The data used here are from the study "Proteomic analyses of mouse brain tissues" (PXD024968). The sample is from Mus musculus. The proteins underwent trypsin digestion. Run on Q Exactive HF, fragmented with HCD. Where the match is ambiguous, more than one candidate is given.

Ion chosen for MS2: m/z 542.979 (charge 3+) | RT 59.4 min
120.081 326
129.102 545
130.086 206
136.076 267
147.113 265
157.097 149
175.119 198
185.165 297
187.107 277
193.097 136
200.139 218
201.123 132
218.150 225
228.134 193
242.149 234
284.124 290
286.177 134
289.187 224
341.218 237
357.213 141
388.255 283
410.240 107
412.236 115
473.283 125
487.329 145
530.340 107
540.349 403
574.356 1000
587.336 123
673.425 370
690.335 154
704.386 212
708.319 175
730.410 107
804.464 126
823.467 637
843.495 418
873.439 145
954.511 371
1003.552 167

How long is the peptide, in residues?
The peptide has 16 residues.

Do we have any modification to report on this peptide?
No, nothing to report.

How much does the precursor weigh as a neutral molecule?
The neutral mass is 1625.915 Da, from (m/z − 1.00728) × 3.

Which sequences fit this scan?
AKINIPADMVSVVAAK (prob. 0.99)

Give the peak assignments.
129.102 y(1)-H2O; 130.086 y(1)-NH3; 147.113 y(1); 187.107 int VS; 200.139 b(2); 201.123 y(2)-NH3; 218.150 y(2); 228.134 int IN; 242.149 int VAA; 284.124 int PAD; 286.177 int VSV; 289.187 y(3); 341.218 int INI; 357.213 int SVVA; 388.255 y(4); 410.240 b(4)-NH3; 412.236 b(8)++; 540.349 b(5); 574.356 y(6); 673.425 y(7); 804.464 y(8); 823.467 b(8); 954.511 b(9)

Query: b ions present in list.
b2, b5, b8 and b9.